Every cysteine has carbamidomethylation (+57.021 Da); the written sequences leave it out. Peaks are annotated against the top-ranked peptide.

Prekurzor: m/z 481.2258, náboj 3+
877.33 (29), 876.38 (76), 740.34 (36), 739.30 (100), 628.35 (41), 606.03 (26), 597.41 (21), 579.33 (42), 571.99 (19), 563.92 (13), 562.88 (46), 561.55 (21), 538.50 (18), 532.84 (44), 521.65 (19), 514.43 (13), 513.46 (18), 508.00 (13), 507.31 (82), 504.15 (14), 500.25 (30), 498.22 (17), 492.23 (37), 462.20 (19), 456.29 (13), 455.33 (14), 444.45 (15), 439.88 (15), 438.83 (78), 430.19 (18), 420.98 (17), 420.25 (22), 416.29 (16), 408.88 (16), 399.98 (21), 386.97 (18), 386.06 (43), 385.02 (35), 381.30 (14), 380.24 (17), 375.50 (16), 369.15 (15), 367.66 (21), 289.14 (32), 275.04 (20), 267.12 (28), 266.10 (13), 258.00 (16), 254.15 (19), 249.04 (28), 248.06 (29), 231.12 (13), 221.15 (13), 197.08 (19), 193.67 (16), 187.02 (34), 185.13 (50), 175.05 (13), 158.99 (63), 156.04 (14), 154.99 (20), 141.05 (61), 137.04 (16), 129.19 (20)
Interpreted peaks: 158.99 = a(2)+, 185.13 = y(1)+, 187.02 = b(2)+, 438.83 = y(7)++, 492.23 = y(4)+, 504.15 = b(9)++, 507.31 = y(8)++, 571.99 = y(9)++, 579.33 = y(5)+, 628.35 = y(10)++, 739.30 = y(6)+, 740.34 = y(6)+ isotope, 876.38 = y(7)+, 877.33 = y(7)+ isotope
Proposed peptides:
  GEIEHHCSGLHR[Label:13C(6)15N(4)] (prob. 99%)
Modified residues: a heavy SILAC label on R12
Molecular formula: C52[13C]6H90N18[15N]4O19S
Share of listed intensity explained: 40%
Species: Homo sapiens

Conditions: The sample under study is from Homo sapiens. MS used: Orbitrap Fusion. Fragments were measured at unit resolution, so match them within 0.5 m/z.